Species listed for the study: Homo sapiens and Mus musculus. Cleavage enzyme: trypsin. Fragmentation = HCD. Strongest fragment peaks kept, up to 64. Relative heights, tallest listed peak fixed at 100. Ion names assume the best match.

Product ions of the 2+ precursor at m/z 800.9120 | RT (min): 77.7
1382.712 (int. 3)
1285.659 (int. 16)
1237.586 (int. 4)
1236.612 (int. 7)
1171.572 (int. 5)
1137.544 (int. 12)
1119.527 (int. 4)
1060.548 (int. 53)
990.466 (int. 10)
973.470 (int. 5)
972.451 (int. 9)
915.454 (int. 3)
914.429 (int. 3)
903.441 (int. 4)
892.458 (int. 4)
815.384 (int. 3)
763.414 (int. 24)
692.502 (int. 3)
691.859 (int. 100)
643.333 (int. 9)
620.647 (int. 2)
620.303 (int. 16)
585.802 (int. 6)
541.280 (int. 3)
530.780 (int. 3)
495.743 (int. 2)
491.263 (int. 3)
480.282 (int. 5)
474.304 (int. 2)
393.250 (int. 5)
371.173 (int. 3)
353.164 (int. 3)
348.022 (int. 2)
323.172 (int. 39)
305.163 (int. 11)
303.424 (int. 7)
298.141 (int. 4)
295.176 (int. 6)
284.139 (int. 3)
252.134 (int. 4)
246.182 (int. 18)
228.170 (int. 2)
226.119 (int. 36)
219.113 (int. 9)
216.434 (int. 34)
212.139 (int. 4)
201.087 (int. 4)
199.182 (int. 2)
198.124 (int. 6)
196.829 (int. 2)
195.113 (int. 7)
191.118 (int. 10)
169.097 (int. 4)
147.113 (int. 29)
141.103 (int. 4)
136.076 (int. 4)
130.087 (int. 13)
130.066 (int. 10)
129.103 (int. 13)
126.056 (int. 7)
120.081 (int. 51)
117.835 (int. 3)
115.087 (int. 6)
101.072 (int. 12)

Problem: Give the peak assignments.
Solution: 147.113 y1, 246.182 y2, 393.250 y3, 480.282 y4, 763.414 y6, 892.458 y7, 1060.548 y9, 530.780 y9++, 1285.659 y11, 643.333 y11++, 1382.712 y12, 691.859 y12++, 219.113 b2, 541.280 b5, 129.103 y1-H2O, 130.087 y1-NH3, 228.170 y2-H2O, 1171.572 y10-NH3, 585.802 y10-H2O++, 191.118 a2, 141.103 internal AP-CO, 169.097 internal AP, 195.113 internal PP, 198.124 internal PQ-CO, 201.087 internal AE, 226.119 internal PQ, 284.139 internal PW, 298.141 internal PAE, 323.172 internal PPQ, 353.164 internal PWS-H2O, 371.173 internal PWS, 491.263 internal PPQPA, 620.303 internal PPQPAE, 101.072 Imm-Q, 120.081 Imm-F

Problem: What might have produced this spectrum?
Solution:
1. FAPPQPAEPWSFVK [near certain]

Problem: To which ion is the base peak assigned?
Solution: m/z 691.859 is identified as y12++, representing the last 12 residues (PPQPAEPWSFVK), charge 2+.